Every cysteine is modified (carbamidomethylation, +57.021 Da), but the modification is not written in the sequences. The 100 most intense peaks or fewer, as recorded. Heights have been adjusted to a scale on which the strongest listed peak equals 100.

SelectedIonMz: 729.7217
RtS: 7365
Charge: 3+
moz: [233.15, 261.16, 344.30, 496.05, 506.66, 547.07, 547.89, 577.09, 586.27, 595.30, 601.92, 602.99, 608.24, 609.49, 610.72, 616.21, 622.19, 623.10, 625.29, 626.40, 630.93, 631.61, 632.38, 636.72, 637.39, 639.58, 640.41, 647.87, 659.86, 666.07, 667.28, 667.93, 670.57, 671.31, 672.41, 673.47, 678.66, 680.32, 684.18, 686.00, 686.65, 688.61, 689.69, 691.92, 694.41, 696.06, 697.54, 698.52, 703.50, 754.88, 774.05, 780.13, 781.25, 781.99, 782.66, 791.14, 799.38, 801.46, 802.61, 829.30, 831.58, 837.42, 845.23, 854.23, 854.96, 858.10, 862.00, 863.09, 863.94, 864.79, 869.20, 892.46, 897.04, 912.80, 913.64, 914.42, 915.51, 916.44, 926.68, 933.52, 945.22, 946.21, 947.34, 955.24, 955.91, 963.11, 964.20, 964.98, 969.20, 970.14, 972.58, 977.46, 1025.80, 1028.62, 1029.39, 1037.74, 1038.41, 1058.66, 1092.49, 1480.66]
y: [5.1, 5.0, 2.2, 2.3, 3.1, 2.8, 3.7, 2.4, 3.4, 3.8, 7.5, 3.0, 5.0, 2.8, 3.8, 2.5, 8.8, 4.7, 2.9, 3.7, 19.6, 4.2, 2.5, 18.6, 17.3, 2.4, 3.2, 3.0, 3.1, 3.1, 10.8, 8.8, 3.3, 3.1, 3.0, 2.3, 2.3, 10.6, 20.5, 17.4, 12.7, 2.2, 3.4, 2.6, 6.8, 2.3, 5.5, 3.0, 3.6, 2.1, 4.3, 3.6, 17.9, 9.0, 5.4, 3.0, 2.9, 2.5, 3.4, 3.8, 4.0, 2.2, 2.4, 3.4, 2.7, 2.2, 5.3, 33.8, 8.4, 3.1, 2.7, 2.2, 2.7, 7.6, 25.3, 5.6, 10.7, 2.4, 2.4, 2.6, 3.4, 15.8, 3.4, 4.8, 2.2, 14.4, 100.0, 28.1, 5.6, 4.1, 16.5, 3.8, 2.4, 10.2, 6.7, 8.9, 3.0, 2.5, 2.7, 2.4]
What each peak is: a2 (233.15), b2 (261.16), y5 (595.30), b5 (626.40), y11²⁺ (667.28), y6 (694.41), y13²⁺ (781.25), y7 (831.58), y14²⁺ (863.09), y15²⁺ (913.64), y16²⁺ (964.20), y17-H2O²⁺ (1028.62), y17²⁺ (1037.74), y9 (1092.49)
Top hit: IFTTYLDLQTCHVFSLPK[Label:2H(4)]
Assignment confidence: 0.99
Mods: a SILAC label on K18; Molecular formula: C102H151[2H]4N23O28S; Theoretical neutral mass: 2186.1384 Da; Mass error: +2.2 ppm; Explained intensity: 34%; Bond coverage: 10 of 17; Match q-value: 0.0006; Order taken from the database: L6-D7, L8-Q9, T10-C11, F14-K18

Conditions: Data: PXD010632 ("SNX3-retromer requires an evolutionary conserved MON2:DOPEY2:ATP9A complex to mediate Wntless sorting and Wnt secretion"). The sample comes from Homo sapiens. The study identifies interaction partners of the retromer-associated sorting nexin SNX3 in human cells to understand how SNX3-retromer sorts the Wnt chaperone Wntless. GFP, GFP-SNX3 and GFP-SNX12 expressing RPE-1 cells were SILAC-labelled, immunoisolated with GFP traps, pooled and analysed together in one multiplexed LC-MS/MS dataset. Conditions of this sample: strain: RPE-1; material: cell lysate; extract: GFP nanotrap immunoprecipitation; silac channels: GFP (light), GFP-SNX3 (medium), GFP-SNX12 (heavy). Digestion enzyme: trypsin. Precursors were fragmented using CID; instrument: LTQ Orbitrap Velos. Fragment masses are of low resolution, good to about 0.5 m/z.